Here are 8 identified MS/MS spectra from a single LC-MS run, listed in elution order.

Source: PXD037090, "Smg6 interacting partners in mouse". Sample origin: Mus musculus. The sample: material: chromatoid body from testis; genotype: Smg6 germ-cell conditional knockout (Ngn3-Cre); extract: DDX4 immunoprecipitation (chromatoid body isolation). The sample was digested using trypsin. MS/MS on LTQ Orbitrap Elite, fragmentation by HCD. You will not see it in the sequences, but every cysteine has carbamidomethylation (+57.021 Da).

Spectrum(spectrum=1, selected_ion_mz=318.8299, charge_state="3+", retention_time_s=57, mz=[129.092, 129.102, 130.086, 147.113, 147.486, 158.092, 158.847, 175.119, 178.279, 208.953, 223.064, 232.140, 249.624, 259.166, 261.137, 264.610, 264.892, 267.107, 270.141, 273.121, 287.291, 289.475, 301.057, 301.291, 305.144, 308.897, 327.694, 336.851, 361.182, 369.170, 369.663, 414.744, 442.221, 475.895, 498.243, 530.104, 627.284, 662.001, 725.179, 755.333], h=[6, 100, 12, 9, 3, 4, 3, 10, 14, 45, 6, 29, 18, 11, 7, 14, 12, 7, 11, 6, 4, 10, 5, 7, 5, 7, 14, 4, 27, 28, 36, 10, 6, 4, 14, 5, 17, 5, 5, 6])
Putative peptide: AKQEHEGR (99%)
PTMs: none | Molecular formula: C38H63N15O14
Identified fragments: y1-NH3 (158.092) | y1 (175.119) | y2 (232.140) | y4++ (249.624) | y5-H2O++ (305.144) | y3 (361.182) | y6-H2O++ (369.170) | y6-NH3++ (369.663) | y7++ (442.221) | y4 (498.243) | y5 (627.284)

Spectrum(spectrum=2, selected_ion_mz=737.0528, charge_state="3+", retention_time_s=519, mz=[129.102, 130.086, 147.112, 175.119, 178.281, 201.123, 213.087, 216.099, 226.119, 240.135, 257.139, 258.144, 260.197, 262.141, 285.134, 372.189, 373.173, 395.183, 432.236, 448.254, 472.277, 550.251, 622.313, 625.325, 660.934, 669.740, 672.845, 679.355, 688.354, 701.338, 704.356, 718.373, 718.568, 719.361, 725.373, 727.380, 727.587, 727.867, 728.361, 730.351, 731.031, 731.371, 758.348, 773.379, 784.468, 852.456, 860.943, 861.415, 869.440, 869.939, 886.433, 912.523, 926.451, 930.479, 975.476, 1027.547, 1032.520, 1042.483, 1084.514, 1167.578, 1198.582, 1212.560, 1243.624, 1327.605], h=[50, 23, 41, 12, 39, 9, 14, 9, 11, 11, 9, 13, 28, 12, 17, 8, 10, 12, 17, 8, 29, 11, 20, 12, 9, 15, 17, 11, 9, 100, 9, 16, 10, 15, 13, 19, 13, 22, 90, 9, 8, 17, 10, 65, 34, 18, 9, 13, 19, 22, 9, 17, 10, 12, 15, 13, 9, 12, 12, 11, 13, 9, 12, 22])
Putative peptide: HFQHHAKPNIFHKDPDIK (90%)
PTMs: none | Molecular formula: C102H149N31O25
Identified fragments: y1-H2O (129.102) | y1-NH3 (130.086) | y1 (147.112) | a2 (257.139) | y2 (260.197) | b2 (285.134) | b3-H2O (395.183) | y4 (472.277) | b4 (550.251) | b11++ (679.355) | a6 (730.351) | prec-NH3+++ (731.371) | b6 (758.348) | y7 (852.456) | b14++ (869.440) | b14++ 13C (869.939) | b7 (886.433) | b16++ (975.476) | y17-H2O++ (1027.547)

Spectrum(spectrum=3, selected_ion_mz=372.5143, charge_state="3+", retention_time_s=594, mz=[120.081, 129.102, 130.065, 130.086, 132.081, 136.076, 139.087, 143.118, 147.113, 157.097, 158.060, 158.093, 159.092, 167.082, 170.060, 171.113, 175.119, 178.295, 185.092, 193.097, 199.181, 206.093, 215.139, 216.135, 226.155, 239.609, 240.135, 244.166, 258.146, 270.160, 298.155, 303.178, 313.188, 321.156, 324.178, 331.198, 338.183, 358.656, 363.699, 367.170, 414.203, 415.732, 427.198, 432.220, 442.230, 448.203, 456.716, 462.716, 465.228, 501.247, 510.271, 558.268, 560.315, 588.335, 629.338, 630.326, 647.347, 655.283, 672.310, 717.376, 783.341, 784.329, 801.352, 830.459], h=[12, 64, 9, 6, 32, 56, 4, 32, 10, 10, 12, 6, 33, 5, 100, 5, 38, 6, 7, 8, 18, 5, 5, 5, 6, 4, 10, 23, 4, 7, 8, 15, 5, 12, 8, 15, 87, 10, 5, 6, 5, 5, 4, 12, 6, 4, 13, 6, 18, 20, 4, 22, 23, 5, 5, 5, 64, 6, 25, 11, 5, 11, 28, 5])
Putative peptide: WKENGYYR (99%)
PTMs: none | Molecular formula: C52H70N14O14
Identified fragments: Y immonium (136.076) | b2++ (158.093) | W immonium (159.092) | y1 (175.119) | b2-NH3 (298.155) | y2-NH3 (321.156) | y2 (338.183) | b3-NH3 (427.198) | y7-NH3++ (456.716) | y7++ (465.228) | y3 (501.247) | b4 (558.268) | y5-NH3 (655.283) | y5 (672.310) | y6-H2O (783.341) | y6-NH3 (784.329) | y6 (801.352)

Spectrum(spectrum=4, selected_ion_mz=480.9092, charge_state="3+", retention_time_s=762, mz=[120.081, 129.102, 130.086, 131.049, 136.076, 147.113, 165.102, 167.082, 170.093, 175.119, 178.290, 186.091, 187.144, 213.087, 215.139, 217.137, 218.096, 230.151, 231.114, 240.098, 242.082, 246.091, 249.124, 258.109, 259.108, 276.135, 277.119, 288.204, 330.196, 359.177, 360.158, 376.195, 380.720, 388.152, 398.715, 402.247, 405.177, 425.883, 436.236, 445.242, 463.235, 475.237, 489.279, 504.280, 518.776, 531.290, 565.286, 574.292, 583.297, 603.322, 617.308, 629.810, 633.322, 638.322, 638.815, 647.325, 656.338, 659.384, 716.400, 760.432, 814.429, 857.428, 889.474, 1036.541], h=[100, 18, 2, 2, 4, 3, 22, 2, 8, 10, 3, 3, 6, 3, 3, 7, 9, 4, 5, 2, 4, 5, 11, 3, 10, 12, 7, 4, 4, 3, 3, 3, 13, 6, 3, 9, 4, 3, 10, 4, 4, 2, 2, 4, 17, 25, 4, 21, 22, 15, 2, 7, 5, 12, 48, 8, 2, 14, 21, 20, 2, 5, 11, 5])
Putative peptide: FQEFETKENIR (99%)
PTMs: none | Molecular formula: C64H97N17O21
Identified fragments: F immonium (120.081) | y1 (175.119) | internal-TK (230.151) | internal-QE-H2O (240.098) | internal-EF-CO (249.124) | internal-QE (258.109) | b2-NH3 (259.108) | b2 (276.135) | internal-EF (277.119) | y2 (288.204) | y5++ (330.196) | y6++ (380.720) | b3-NH3 (388.152) | y3 (402.247) | b3 (405.177) | y7-H2O++ (436.236) | y7++ (445.242) | prec-NH3+++ (475.237) | y8++ (518.776) | y4 (531.290) | y9-H2O++ (574.292) | y9++ (583.297) | y10-H2O++ (638.322) | y10-NH3++ (638.815) | y10++ (647.325) | y5 (659.384) | y6 (760.432) | y7 (889.474) | y8 (1036.541)

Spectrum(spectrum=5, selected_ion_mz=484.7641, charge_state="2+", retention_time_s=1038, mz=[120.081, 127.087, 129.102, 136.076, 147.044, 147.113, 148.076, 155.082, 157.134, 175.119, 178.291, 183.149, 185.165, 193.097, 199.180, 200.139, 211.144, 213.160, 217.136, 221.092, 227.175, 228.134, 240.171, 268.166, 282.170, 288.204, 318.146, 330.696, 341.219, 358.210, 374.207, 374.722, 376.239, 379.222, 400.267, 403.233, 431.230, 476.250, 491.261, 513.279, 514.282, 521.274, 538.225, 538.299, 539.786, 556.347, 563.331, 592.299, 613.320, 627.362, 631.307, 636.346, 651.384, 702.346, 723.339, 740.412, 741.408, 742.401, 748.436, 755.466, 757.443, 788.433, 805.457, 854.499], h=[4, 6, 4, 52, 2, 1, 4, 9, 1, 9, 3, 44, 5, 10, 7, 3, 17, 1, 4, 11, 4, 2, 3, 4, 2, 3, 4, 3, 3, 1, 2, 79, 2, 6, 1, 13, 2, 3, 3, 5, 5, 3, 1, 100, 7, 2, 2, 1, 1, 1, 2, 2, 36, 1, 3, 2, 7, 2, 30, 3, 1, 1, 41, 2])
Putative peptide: YGPIYSLR (99%)
PTMs: none | Molecular formula: C46H69N11O12
Identified fragments: internal-GP-CO (127.087) | Y immonium (136.076) | internal-GP (155.082) | y1 (175.119) | internal-PI-CO (183.149) | a2 (193.097) | internal-PI (211.144) | b2 (221.092) | internal-GPI (268.166) | y2 (288.204) | b3 (318.146) | y3-NH3 (358.210) | internal-PIY (374.207) | y6++ (374.722) | y7++ (403.233) | b4 (431.230) | prec-NH3++ (476.250) | y4-NH3 (521.274) | y4 (538.299) | y5 (651.384) | y6 (748.436) | y7-NH3 (788.433) | y7 (805.457)

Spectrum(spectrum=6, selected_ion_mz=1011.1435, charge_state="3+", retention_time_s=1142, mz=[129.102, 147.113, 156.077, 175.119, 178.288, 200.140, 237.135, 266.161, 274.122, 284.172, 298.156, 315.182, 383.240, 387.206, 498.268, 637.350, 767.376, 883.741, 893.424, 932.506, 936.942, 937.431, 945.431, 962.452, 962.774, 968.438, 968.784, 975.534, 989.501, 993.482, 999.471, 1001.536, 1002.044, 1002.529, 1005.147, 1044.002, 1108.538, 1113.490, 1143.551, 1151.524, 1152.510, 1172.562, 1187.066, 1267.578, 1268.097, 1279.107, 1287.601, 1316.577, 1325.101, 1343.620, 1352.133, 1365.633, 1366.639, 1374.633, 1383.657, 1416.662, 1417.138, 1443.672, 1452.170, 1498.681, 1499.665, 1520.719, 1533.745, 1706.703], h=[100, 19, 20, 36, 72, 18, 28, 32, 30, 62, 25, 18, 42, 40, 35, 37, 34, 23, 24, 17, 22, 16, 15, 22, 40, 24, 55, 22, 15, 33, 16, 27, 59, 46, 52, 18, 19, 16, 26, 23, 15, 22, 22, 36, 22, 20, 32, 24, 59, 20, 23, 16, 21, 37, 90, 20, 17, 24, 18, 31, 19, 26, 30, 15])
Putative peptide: KAEESNSAQTLSHDGGFFNRLEDDVHK (99%)
PTMs: none | Molecular formula: C128H195N39O47
Identified fragments: y1-H2O (129.102) | y1 (147.113) | b2 (200.140) | internal-VH (237.135) | y2-H2O (266.161) | y2 (284.172) | y3 (383.240) | y4 (498.268) | y13++ (767.376) | y15++ (893.424) | y16++ (936.942) | b9 (945.431) | y17++ (993.482) | prec-H2O+++ (1005.147) | y18++ (1044.002) | y9-NH3 (1108.538) | y20++ (1143.551) | y21++ (1187.066) | b23++ (1267.578) | y23++ (1287.601) | b24-NH3++ (1316.577) | b24++ (1325.101) | y24-NH3++ (1343.620) | y24++ (1352.133) | b13-H2O (1365.633) | b13-NH3 (1366.639) | b25++ (1374.633) | b13 (1383.657) | y26++ (1452.170) | b14 (1498.681) | y13 (1533.745)

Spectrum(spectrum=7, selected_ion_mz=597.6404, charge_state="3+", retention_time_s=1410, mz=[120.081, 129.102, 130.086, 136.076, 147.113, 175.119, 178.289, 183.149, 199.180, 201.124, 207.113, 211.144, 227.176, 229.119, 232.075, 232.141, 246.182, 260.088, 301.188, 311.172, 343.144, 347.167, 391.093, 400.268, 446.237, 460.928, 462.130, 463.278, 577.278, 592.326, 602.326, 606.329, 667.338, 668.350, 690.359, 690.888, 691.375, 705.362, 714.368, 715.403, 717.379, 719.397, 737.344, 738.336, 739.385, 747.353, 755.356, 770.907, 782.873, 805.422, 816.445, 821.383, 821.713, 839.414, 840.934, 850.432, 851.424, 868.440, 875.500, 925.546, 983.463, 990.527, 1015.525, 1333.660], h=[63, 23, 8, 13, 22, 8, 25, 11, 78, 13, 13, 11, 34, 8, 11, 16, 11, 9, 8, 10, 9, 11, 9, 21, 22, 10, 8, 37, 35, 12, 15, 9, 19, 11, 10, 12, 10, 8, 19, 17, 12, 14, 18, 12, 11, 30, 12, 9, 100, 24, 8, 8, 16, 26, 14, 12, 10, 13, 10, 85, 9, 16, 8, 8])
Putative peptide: ILACDDLDEAAKMVVK (99%)
PTMs: only the fixed ones | Molecular formula: C76H131N19O26S2
Identified fragments: y1-H2O (129.102) | y1-NH3 (130.086) | y1 (147.113) | a2 (199.180) | b2 (227.176) | y2 (246.182) | internal-CDD (391.093) | internal-ACDD (462.130) | y12++ (667.338) | y13++ (747.353) | y14++ (782.873) | y15++ (839.414) | y8 (875.500) | y9 (990.527) | y12 (1333.660)

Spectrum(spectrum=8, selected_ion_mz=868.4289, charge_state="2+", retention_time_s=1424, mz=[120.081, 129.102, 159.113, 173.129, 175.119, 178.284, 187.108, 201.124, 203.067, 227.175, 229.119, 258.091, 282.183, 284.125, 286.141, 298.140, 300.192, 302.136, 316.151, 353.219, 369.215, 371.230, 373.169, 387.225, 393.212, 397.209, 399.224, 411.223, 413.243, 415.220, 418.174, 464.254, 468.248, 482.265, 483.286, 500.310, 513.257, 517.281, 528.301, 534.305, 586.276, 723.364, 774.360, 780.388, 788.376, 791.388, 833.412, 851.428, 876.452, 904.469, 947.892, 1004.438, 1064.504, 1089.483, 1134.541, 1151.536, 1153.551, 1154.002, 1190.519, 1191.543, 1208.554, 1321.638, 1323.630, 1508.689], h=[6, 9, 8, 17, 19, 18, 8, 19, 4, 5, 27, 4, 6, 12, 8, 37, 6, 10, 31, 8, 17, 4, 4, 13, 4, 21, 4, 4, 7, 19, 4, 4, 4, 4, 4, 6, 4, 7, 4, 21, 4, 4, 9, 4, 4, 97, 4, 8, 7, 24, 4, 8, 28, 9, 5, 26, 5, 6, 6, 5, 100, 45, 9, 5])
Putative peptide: LDSVLGSCLPCPYVR (99%)
PTMs: only the fixed ones | Molecular formula: C75H122N20O23S2
Identified fragments: internal-SV-CO (159.113) | y1 (175.119) | internal-SV (187.108) | a2 (201.124) | internal-DS (203.067) | b2 (229.119) | internal-PC (258.091) | internal-SVL-H2O (282.183) | internal-DSV-H2O (284.125) | b3-H2O (298.140) | internal-SVL (300.192) | internal-DSV (302.136) | b3 (316.151) | a4 (387.225) | b4-H2O (397.209) | b4 (415.220) | internal-LGSC (418.174) | a5 (500.310) | y4-NH3 (517.281) | b5 (528.301) | y4 (534.305) | y6-NH3 (774.360) | y6 (791.388) | y7 (904.469) | y8 (1064.504) | y9 (1151.536) | y10 (1208.554) | y11 (1321.638)